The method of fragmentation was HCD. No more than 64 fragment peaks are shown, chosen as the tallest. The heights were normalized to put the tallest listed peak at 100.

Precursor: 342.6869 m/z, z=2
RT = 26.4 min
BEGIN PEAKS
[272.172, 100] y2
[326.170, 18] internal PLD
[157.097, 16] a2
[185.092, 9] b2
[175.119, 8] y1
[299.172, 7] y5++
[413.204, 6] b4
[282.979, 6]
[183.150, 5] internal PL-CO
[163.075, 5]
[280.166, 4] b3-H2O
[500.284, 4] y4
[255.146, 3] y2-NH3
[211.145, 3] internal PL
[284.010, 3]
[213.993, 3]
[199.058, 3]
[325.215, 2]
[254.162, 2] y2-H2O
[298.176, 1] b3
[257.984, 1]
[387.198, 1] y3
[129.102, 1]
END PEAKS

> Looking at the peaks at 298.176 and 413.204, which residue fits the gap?
The gap comes to 115.028. The residue that fits is aspartate (D), residue mass 115.027.

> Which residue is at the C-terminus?
Arginine [R].

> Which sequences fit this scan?
SPLDPR
Estimated confidence: 99%